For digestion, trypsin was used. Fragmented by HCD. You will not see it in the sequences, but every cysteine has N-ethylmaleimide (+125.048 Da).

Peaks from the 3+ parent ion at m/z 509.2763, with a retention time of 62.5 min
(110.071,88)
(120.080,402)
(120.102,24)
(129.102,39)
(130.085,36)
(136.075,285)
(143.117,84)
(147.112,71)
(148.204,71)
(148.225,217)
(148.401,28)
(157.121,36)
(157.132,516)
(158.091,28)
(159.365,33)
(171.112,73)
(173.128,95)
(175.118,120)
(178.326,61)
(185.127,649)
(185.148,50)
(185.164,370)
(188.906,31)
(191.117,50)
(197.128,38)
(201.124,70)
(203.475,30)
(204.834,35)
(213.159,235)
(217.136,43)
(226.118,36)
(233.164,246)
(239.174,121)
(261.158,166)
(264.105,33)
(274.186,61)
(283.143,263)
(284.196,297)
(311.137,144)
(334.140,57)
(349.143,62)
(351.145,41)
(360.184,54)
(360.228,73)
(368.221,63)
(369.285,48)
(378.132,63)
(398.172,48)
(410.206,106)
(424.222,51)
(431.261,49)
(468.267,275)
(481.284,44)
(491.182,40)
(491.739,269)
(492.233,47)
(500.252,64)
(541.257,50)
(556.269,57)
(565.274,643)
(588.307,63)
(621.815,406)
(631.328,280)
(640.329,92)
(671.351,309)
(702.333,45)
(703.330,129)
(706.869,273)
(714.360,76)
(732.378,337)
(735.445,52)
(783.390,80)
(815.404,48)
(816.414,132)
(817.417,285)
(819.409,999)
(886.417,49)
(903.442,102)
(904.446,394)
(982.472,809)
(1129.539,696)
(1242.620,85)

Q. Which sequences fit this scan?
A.
1. IAVIFYSTYGHVR | 99%

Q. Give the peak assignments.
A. {"y1": 175.12, "y2": 274.19, "y4": 468.27, "y5": 631.33, "y6": 732.38, "y7": 819.41, "y7++": 410.21, "y8": 982.47, "y8++": 491.74, "y9": 1129.54, "y9++": 565.27, "y10": 1242.62, "y10++": 621.82, "y11++": 671.35, "y12++": 706.87, "b2": 185.13, "b3": 284.20, "y1-NH3": 158.09, "y6-H2O": 714.36, "y9-H2O++": 556.27, "a2": 157.13, "internal AV-CO": 143.12, "internal AV": 171.11, "internal VI-CO": 185.16, "internal VI": 213.16, "internal IF-CO": 233.16, "internal IF": 261.16, "internal FY-CO": 283.14, "internal FY": 311.14, "internal VIF": 360.23, "internal FYS": 398.17, "internal IFY": 424.22, "internal AVIF": 431.26, "immonium H": 110.07, "immonium F": 120.08, "immonium Y": 136.08}

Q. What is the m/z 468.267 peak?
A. What appears at m/z 468.267 is y4, namely the last 4 residues (GHVR), charge 1+.

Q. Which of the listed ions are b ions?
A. b2 and b3.

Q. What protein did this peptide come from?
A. GDP/GTP exchange factor Sec2p (Rt10032_c09g3883, A0A511KJ09, Rhodotorula toruloides), residues 850 to 862 (shared; other genes: 2).

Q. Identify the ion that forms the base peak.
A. The peak at m/z 819.409 is assigned to y7, which represents the last 7 residues (STYGHVR), charge 1+.